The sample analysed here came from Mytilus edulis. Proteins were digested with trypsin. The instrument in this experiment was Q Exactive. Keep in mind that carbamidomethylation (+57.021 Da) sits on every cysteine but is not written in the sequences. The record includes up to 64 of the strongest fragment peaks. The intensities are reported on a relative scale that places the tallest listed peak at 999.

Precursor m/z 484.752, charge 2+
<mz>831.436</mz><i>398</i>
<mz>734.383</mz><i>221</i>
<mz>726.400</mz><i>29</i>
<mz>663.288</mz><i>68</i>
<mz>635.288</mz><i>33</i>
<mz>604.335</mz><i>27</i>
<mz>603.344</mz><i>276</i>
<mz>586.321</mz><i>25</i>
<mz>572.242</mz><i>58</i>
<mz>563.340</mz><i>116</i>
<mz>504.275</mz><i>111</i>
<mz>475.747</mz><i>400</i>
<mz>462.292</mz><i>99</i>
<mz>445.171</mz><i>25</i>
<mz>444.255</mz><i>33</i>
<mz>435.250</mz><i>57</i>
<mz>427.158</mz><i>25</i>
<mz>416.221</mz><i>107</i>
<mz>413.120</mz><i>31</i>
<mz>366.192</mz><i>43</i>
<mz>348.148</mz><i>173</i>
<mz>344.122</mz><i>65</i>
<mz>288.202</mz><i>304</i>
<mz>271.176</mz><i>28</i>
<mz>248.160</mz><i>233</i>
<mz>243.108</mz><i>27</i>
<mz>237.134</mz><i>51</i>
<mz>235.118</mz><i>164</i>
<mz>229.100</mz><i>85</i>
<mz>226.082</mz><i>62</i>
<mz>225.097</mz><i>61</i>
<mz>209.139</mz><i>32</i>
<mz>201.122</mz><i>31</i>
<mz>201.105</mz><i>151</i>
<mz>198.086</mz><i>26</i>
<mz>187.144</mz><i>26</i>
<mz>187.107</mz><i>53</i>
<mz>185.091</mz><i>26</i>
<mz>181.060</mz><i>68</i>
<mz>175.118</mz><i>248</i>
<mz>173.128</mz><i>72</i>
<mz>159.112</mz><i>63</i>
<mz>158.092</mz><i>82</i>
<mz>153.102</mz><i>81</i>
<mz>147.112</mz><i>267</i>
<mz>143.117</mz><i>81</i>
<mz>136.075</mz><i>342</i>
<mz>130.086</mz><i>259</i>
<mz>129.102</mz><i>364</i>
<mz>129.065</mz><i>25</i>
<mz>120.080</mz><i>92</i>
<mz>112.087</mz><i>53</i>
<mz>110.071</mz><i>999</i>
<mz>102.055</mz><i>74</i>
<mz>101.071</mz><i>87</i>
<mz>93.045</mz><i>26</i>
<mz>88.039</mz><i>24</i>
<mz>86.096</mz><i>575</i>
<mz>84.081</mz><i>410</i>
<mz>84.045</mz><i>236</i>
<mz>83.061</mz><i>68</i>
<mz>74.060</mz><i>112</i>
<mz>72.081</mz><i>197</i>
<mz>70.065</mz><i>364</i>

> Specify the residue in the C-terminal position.
R, that is, arginine.

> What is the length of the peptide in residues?
8 residues long.

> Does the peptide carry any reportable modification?
No.

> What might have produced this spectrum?
HPMVSELR (secure, 99%)

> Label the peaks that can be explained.
imm P at 70.065, imm V at 72.081, imm E-H2O at 84.045, imm L/I at 86.096, imm E at 102.055, imm H at 110.071, imm R-NH3 at 112.087, y1-NH3 at 158.092, internal VS-CO at 159.112, y1 at 175.118, internal VS at 187.107, internal PM-CO at 201.105, internal PM at 229.100, b2 at 235.118, y2-NH3 at 271.176, y2 at 288.202, b3-H2O at 348.148, y7 2+ at 416.221, prec-H2O 2+ at 475.747, y4 at 504.275, y5-NH3 at 586.321, y5 at 603.344, b6-H2O at 663.288, y6 at 734.383, y7 at 831.436

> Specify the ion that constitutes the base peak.
Peak at m/z 110.071, assigned imm H: the immonium ion of histidine.

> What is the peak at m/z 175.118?
m/z 175.118 = y1; the last residue (R), charge 1+.

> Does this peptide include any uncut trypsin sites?
Zero missed sites.